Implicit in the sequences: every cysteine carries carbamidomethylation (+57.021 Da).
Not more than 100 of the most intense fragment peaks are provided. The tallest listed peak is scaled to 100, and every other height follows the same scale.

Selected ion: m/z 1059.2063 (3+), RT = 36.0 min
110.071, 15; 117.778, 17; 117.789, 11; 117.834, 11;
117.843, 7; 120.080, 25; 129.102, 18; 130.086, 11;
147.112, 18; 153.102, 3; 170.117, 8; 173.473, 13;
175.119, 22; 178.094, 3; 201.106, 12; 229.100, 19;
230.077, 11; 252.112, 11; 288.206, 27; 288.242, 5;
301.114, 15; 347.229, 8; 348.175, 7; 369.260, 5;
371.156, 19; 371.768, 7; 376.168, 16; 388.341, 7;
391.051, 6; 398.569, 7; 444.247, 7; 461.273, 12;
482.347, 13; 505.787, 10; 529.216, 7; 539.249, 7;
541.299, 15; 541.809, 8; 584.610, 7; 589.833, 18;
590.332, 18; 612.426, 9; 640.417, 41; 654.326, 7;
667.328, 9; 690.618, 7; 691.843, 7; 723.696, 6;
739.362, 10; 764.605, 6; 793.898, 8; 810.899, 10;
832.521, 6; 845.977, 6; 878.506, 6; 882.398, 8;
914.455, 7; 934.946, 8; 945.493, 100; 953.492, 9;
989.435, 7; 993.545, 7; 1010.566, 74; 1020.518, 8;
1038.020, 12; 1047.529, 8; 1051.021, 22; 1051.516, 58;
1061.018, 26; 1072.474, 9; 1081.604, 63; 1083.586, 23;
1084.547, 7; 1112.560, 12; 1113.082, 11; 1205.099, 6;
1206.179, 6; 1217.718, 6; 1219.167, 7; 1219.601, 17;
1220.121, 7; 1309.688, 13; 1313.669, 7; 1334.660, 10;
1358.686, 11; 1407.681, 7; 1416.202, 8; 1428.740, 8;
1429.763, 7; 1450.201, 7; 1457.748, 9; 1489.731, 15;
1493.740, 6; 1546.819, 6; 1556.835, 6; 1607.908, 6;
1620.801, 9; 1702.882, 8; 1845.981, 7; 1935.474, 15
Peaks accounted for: 147.112 y1; 347.229 y3; 461.273 y4; 739.362 y6; 953.492 y7; 1219.601 y9; 667.328 y10(2+); 1489.731 y12; 1620.801 y13; 810.899 y13(2+); 369.260 b3; 482.347 b4; 640.417 b6; 1010.566 b10; 505.787 b10(2+); 1081.604 b11; 541.299 b11(2+); 589.833 b12(2+); 1309.688 b13; 1047.529 b20(2+); 129.102 y1-H2O; 130.086 y1-NH3; 444.247 y4-NH3; 120.080 b2-NH3(2+); 878.506 b9-NH3; 993.545 b10-NH3; 1450.201 b26-NH3(2+); 371.156 int. PSAD; 376.168 int. PMF; 539.249 int. PSADAP; 110.071 H immonium; 590.332 b12(2+)+i
Leading candidate: RVIISAPSADAPMFVMGVNHEK(+86.04)YDNSLK - 0.90
Calculated monoisotopic mass: 3174.5842 Da; Explained intensity: 40%; Precursor neutral mass: 3174.597 Da; Residues the ladder does not order: R1-I3, S5-A6, P7-D10, F14-V15, G17-V18, Y23-D24, S26-L27

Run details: The sample comes from Mus musculus. Cleaved with trypsin. MS instrument: Q Exactive Plus | fragmentation: HCD.